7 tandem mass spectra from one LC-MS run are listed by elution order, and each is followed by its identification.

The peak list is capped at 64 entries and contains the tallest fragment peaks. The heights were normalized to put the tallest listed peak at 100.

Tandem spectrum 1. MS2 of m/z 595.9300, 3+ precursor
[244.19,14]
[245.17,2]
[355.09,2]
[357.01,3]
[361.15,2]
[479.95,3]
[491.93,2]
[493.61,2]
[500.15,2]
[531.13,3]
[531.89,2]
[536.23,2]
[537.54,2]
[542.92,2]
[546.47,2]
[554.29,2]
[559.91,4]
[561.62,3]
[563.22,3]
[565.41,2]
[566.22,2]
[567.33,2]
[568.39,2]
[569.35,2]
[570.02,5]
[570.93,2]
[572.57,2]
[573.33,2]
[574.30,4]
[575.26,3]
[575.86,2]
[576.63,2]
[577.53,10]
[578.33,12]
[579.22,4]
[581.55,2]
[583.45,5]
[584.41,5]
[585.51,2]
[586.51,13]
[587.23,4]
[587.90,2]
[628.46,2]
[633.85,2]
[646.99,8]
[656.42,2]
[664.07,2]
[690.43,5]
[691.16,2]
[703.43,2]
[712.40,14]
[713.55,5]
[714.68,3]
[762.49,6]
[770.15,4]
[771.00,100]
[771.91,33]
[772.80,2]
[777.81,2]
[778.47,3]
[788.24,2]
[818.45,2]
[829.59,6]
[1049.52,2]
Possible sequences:
1) NDMMPHREEDAVDPK picked at isotope +2 (confidence 0.99)
Modified residues: none
Elemental formula: C72H114N22O27S2
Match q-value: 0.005
Assigned peaks:
[244.19,14] y2
[245.17,2] ?
[355.09,2] ?
[357.01,3] ?
[361.15,2] b3
[479.95,3] ?
[491.93,2] ?
[493.61,2] ?
[500.15,2] ?
[531.13,3] ?
[531.89,2] ?
[536.23,2] ?
[537.54,2] ?
[542.92,2] ?
[546.47,2] ?
[554.29,2] ?
[559.91,4] ?
[561.62,3] ?
[563.22,3] ?
[565.41,2] ?
[566.22,2] ?
[567.33,2] ?
[568.39,2] ?
[569.35,2] ?
[570.02,5] ?
[570.93,2] ?
[572.57,2] ?
[573.33,2] ?
[574.30,4] ?
[575.26,3] ?
[575.86,2] ?
[576.63,2] ?
[577.53,10] ?
[578.33,12] ?
[579.22,4] ?
[581.55,2] ?
[583.45,5] ?
[584.41,5] ?
[585.51,2] ?
[586.51,13] ?
[587.23,4] ?
[587.90,2] ?
[628.46,2] ?
[633.85,2] ?
[646.99,8] y11(2+)
[656.42,2] ?
[664.07,2] ?
[690.43,5] ?
[691.16,2] ?
[703.43,2] ?
[712.40,14] y12(2+)
[713.55,5] ?
[714.68,3] ?
[762.49,6] ?
[770.15,4] ?
[771.00,100] b13(2+)
[771.91,33] ?
[772.80,2] ?
[777.81,2] y13(2+)
[778.47,3] ?
[788.24,2] ?
[818.45,2] ?
[829.59,6] ?
[1049.52,2] ?

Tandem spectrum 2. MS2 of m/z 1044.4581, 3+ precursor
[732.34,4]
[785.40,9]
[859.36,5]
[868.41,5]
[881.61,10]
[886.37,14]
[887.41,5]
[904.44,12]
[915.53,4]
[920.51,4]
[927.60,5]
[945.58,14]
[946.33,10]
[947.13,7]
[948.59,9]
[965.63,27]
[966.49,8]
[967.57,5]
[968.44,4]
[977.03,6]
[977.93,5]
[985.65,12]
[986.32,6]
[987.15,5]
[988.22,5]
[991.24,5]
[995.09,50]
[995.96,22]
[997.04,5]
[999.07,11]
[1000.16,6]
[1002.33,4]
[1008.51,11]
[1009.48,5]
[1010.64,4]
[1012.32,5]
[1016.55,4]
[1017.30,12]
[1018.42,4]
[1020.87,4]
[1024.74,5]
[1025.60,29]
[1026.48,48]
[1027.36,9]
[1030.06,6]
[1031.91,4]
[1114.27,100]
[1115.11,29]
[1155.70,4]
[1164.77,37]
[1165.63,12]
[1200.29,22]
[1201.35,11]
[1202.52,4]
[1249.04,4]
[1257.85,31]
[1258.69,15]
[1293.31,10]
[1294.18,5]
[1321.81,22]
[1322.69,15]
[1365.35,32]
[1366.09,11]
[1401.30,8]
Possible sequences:
1) SAATASGADATPAEPAPAAEDGEGDGEGEEGSKK picked at isotope +1 (confidence 0.90)
Modified residues: none
Elemental formula: C125H196N36O58
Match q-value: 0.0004
Assigned peaks:
[732.34,4] b9
[785.40,9] b10-18
[859.36,5] ?
[868.41,5] ?
[881.61,10] y18(2+) or y28(3+)
[886.37,14] b11-18
[887.41,5] b11-18 M+1
[904.44,12] b11
[915.53,4] ?
[920.51,4] y9
[927.60,5] ?
[945.58,14] ?
[946.33,10] ?
[947.13,7] ?
[948.59,9] ?
[965.63,27] y20(2+)
[966.49,8] ?
[967.57,5] ?
[968.44,4] ?
[977.03,6] ?
[977.93,5] ?
[985.65,12] ?
[986.32,6] ?
[987.15,5] ?
[988.22,5] ?
[991.24,5] ?
[995.09,50] ?
[995.96,22] ?
[997.04,5] ?
[999.07,11] ?
[1000.16,6] ?
[1002.33,4] ?
[1008.51,11] ?
[1009.48,5] ?
[1010.64,4] ?
[1012.32,5] ?
[1016.55,4] ?
[1017.30,12] ?
[1018.42,4] ?
[1020.87,4] ?
[1024.74,5] ?
[1025.60,29] ?
[1026.48,48] ?
[1027.36,9] ?
[1030.06,6] y21(2+)
[1031.91,4] ?
[1114.27,100] y23(2+)
[1115.11,29] ?
[1155.70,4] ?
[1164.77,37] y24(2+)
[1165.63,12] ?
[1200.29,22] y25(2+)
[1201.35,11] ?
[1202.52,4] ?
[1249.04,4] ?
[1257.85,31] y26(2+)
[1258.69,15] ?
[1293.31,10] y27(2+)
[1294.18,5] ?
[1321.81,22] y28(2+)
[1322.69,15] ?
[1365.35,32] y29(2+)
[1366.09,11] ?
[1401.30,8] ?

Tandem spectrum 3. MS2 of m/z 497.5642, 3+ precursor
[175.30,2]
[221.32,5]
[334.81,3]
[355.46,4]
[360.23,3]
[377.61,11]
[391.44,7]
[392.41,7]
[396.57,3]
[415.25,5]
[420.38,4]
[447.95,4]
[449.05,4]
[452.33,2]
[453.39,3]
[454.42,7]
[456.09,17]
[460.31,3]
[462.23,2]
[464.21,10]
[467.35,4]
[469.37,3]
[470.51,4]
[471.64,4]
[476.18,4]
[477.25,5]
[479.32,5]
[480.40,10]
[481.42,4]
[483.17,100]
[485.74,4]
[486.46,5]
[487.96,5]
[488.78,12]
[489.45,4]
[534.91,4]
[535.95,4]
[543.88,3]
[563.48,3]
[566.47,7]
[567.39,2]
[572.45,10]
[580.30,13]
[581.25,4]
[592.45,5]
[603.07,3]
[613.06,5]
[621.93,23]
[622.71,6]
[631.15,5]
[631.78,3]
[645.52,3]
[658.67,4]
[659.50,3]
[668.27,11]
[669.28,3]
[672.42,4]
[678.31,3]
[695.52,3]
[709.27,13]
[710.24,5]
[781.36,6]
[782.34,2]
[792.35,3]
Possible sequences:
1) SPRPDDIEC[+57.0215]LC[+57.0215]K picked at isotope +1 (confidence 0.99)
Modified residues: carbamidomethylation on C9 and carbamidomethylation on C11
Elemental formula: C60H100N18O22S2
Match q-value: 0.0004
Assigned peaks:
[175.30,2] ?
[221.32,5] ?
[334.81,3] ?
[355.46,4] ?
[360.23,3] ?
[377.61,11] ?
[391.44,7] ?
[392.41,7] ?
[396.57,3] ?
[415.25,5] ?
[420.38,4] ?
[447.95,4] ?
[449.05,4] ?
[452.33,2] ?
[453.39,3] ?
[454.42,7] ?
[456.09,17] b8(2+)
[460.31,3] ?
[462.23,2] ?
[464.21,10] ?
[467.35,4] ?
[469.37,3] ?
[470.51,4] ?
[471.64,4] ?
[476.18,4] ?
[477.25,5] ?
[479.32,5] ?
[480.40,10] ?
[481.42,4] ?
[483.17,100] ?
[485.74,4] ?
[486.46,5] ?
[487.96,5] ?
[488.78,12] ?
[489.45,4] ?
[534.91,4] ?
[535.95,4] ?
[543.88,3] ?
[563.48,3] ?
[566.47,7] ?
[567.39,2] ?
[572.45,10] ?
[580.30,13] y4
[581.25,4] y4 M+1
[592.45,5] ?
[603.07,3] ?
[613.06,5] ?
[621.93,23] ?
[622.71,6] ?
[631.15,5] ?
[631.78,3] ?
[645.52,3] ?
[658.67,4] ?
[659.50,3] ?
[668.27,11] b6
[669.28,3] b6 M+1
[672.42,4] ?
[678.31,3] ?
[695.52,3] ?
[709.27,13] y5
[710.24,5] y5 M+1
[781.36,6] b7
[782.34,2] b7 M+1
[792.35,3] ?

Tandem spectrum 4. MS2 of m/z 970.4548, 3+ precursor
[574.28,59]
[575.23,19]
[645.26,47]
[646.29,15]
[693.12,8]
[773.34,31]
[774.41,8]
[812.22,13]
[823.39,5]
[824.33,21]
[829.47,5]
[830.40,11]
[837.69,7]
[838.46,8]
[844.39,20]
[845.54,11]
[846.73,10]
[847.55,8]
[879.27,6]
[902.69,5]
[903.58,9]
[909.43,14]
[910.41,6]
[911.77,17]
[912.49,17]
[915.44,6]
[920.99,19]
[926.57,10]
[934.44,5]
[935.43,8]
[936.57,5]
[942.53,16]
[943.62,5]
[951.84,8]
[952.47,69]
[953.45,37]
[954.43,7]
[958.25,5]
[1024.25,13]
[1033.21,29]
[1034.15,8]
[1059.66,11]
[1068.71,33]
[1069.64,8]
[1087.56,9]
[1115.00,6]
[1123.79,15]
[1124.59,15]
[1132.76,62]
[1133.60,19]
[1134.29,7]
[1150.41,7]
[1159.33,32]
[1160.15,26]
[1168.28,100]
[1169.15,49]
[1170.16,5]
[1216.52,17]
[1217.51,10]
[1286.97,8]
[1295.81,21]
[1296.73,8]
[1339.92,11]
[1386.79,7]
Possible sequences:
1) EQQHQVQQGTEAASGIEDGAAQAPSASGR picked at isotope +1 (confidence 0.90)
Modified residues: none
Elemental formula: C116H186N40O48
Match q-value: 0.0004
Assigned peaks:
[574.28,59] y6
[575.23,19] y6 M+1
[645.26,47] y7
[646.29,15] y7 M+1
[693.12,8] ?
[773.34,31] y8
[774.41,8] y8 M+1
[812.22,13] ?
[823.39,5] ?
[824.33,21] ?
[829.47,5] ?
[830.40,11] ?
[837.69,7] ?
[838.46,8] ?
[844.39,20] y9
[845.54,11] y9 M+1
[846.73,10] ?
[847.55,8] ?
[879.27,6] ?
[902.69,5] ?
[903.58,9] ?
[909.43,14] ?
[910.41,6] ?
[911.77,17] b17(2+)
[912.49,17] ?
[915.44,6] y10
[920.99,19] ?
[926.57,10] ?
[934.44,5] ?
[935.43,8] ?
[936.57,5] ?
[942.53,16] ?
[943.62,5] ?
[951.84,8] y21(2+)
[952.47,69] ?
[953.45,37] ?
[954.43,7] ?
[958.25,5] ?
[1024.25,13] ?
[1033.21,29] b20(2+)
[1034.15,8] ?
[1059.66,11] b21-18(2+)
[1068.71,33] b21(2+)
[1069.64,8] ?
[1087.56,9] y12
[1115.00,6] ?
[1123.79,15] ?
[1124.59,15] ?
[1132.76,62] b22(2+)
[1133.60,19] ?
[1134.29,7] ?
[1150.41,7] ?
[1159.33,32] ?
[1160.15,26] ?
[1168.28,100] b23(2+)
[1169.15,49] ?
[1170.16,5] ?
[1216.52,17] y13
[1217.51,10] y13 M+1
[1286.97,8] ?
[1295.81,21] b26(2+)
[1296.73,8] ?
[1339.92,11] ?
[1386.79,7] ?

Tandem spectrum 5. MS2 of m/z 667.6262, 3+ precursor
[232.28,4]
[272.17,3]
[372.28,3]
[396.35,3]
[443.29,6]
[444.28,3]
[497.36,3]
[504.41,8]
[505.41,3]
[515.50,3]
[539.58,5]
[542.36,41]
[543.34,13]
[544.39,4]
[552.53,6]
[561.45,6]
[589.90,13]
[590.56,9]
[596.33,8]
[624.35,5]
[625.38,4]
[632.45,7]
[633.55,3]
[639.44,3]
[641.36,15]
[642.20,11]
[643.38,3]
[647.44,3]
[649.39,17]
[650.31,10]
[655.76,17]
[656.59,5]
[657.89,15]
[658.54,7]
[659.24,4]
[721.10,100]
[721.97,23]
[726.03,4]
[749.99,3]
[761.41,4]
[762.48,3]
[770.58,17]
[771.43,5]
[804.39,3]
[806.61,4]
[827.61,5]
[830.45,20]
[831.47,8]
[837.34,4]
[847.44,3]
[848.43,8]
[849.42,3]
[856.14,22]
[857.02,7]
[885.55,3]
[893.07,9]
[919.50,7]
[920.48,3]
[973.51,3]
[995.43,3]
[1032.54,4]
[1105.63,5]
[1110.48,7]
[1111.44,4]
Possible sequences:
1) EC[+57.0215]GNVVYTNVMRDDDGR picked at isotope +1 (confidence 0.99)
Modified residues: carbamidomethylation on C2
Elemental formula: C79H126N26O31S2
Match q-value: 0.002
Assigned peaks:
[232.28,4] y2
[272.17,3] ?
[372.28,3] ?
[396.35,3] ?
[443.29,6] ?
[444.28,3] ?
[497.36,3] ?
[504.41,8] ?
[505.41,3] ?
[515.50,3] ?
[539.58,5] ?
[542.36,41] b5-18
[543.34,13] b5-18 M+1
[544.39,4] ?
[552.53,6] ?
[561.45,6] ?
[589.90,13] y10(2+)
[590.56,9] ?
[596.33,8] ?
[624.35,5] ?
[625.38,4] ?
[632.45,7] ?
[633.55,3] ?
[639.44,3] ?
[641.36,15] b6-18
[642.20,11] ?
[643.38,3] ?
[647.44,3] ?
[649.39,17] ?
[650.31,10] ?
[655.76,17] ?
[656.59,5] ?
[657.89,15] ?
[658.54,7] ?
[659.24,4] b6
[721.10,100] y12(2+)
[721.97,23] ?
[726.03,4] ?
[749.99,3] ?
[761.41,4] ?
[762.48,3] ?
[770.58,17] y13(2+)
[771.43,5] ?
[804.39,3] b7-18
[806.61,4] ?
[827.61,5] ?
[830.45,20] ?
[831.47,8] ?
[837.34,4] ?
[847.44,3] ?
[848.43,8] ?
[849.42,3] ?
[856.14,22] y15(2+)
[857.02,7] ?
[885.55,3] ?
[893.07,9] ?
[919.50,7] ?
[920.48,3] ?
[973.51,3] ?
[995.43,3] ?
[1032.54,4] ?
[1105.63,5] ?
[1110.48,7] ?
[1111.44,4] ?

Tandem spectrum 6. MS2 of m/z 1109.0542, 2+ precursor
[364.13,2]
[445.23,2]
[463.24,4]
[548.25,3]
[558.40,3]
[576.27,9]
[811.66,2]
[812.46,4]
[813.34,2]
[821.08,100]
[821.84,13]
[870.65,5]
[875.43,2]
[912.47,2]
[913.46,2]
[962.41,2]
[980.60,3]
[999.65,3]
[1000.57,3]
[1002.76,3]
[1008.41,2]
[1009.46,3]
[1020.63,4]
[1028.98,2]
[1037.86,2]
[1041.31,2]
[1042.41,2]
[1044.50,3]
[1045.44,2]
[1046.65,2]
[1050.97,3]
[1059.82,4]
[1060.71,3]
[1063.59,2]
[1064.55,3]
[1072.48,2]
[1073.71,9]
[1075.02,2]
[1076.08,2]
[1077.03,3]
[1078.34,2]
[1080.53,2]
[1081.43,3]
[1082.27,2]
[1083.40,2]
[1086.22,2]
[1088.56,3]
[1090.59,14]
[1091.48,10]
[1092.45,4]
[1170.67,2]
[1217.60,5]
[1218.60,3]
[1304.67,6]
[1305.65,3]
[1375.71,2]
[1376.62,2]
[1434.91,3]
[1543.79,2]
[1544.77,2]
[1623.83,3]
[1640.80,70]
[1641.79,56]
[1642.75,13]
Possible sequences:
1) ISYLVPPAASPSSASGGGNGNGGAK picked at isotope +1 (confidence 0.90)
Modified residues: none
Elemental formula: C94H150N28O34
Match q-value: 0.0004
Assigned peaks:
[364.13,2] b3
[445.23,2] ?
[463.24,4] ?
[548.25,3] a5
[558.40,3] b5-18
[576.27,9] b5
[811.66,2] ?
[812.46,4] ?
[813.34,2] ?
[821.08,100] y20(2+)
[821.84,13] ?
[870.65,5] y21(2+)
[875.43,2] y11
[912.47,2] b9
[913.46,2] ?
[962.41,2] ?
[980.60,3] ?
[999.65,3] b10
[1000.57,3] ?
[1002.76,3] ?
[1008.41,2] ?
[1009.46,3] ?
[1020.63,4] ?
[1028.98,2] ?
[1037.86,2] ?
[1041.31,2] ?
[1042.41,2] ?
[1044.50,3] ?
[1045.44,2] ?
[1046.65,2] ?
[1050.97,3] ?
[1059.82,4] ?
[1060.71,3] ?
[1063.59,2] ?
[1064.55,3] ?
[1072.48,2] ?
[1073.71,9] ?
[1075.02,2] ?
[1076.08,2] ?
[1077.03,3] ?
[1078.34,2] ?
[1080.53,2] ?
[1081.43,3] ?
[1082.27,2] ?
[1083.40,2] ?
[1086.22,2] ?
[1088.56,3] ?
[1090.59,14] ?
[1091.48,10] ?
[1092.45,4] ?
[1170.67,2] ?
[1217.60,5] y15
[1218.60,3] y15 M+1
[1304.67,6] y16
[1305.65,3] y16 M+1
[1375.71,2] y17
[1376.62,2] y17 M+1
[1434.91,3] ?
[1543.79,2] y19
[1544.77,2] y19 M+1
[1623.83,3] y20-17
[1640.80,70] y20
[1641.79,56] y20 M+1
[1642.75,13] ?

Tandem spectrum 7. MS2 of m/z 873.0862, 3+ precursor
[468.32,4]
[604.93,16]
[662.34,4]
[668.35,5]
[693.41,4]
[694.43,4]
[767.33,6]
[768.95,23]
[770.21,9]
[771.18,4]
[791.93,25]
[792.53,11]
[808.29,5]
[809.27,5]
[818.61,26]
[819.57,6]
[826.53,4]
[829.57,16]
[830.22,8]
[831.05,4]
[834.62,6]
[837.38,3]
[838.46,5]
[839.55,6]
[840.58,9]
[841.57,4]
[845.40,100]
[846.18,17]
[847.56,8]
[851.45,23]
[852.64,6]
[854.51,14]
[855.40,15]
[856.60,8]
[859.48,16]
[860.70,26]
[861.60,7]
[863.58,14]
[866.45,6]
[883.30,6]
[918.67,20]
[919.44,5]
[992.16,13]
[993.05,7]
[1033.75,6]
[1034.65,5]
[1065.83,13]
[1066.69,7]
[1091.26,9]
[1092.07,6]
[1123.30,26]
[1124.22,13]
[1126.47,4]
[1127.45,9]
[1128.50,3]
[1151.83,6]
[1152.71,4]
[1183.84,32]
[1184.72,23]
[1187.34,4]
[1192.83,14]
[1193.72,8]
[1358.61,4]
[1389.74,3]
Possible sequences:
1) ELKDM[+15.9949]FAEVGGVDRADVVTGYDGR picked at isotope +2 (confidence 0.99)
Modified residues: oxidation on M5
Elemental formula: C111H175N31O40S
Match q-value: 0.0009
Assigned peaks:
[468.32,4] b4-18
[604.93,16] y11(2+)
[662.34,4] y12(2+)
[668.35,5] y6
[693.41,4] ?
[694.43,4] ?
[767.33,6] y7
[768.95,23] y15(2+)
[770.21,9] ?
[771.18,4] ?
[791.93,25] y22(3+)
[792.53,11] ?
[808.29,5] ?
[809.27,5] ?
[818.61,26] y16(2+)
[819.57,6] ?
[826.53,4] ?
[829.57,16] y23(3+)
[830.22,8] ?
[831.05,4] ?
[834.62,6] ?
[837.38,3] ?
[838.46,5] ?
[839.55,6] ?
[840.58,9] ?
[841.57,4] ?
[845.40,100] ?
[846.18,17] ?
[847.56,8] ?
[851.45,23] b7
[852.64,6] b7 M+1
[854.51,14] ?
[855.40,15] ?
[856.60,8] ?
[859.48,16] ?
[860.70,26] ?
[861.60,7] ?
[863.58,14] ?
[866.45,6] ?
[883.30,6] ?
[918.67,20] y18(2+)
[919.44,5] ?
[992.16,13] y19(2+)
[993.05,7] ?
[1033.75,6] ?
[1034.65,5] ?
[1065.83,13] y20(2+)
[1066.69,7] ?
[1091.26,9] ?
[1092.07,6] ?
[1123.30,26] y21(2+)
[1124.22,13] ?
[1126.47,4] ?
[1127.45,9] ?
[1128.50,3] ?
[1151.83,6] ?
[1152.71,4] ?
[1183.84,32] b22-18(2+)
[1184.72,23] ?
[1187.34,4] y22(2+)
[1192.83,14] b22(2+)
[1193.72,8] ?
[1358.61,4] ?
[1389.74,3] ?

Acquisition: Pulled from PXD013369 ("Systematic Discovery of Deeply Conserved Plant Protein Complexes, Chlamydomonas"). This sample is of Chlamydomonas reinhardtii origin. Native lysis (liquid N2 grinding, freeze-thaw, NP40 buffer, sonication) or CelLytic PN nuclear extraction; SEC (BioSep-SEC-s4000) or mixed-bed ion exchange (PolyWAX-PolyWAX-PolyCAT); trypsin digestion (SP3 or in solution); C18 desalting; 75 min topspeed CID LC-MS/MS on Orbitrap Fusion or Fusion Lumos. The sample: run type: fraction series; material: whole cells; fraction: 50. The enzyme used for digestion was trypsin. Peptides were fragmented with CID. The fragment scans are low resolution (about ±0.5 m/z).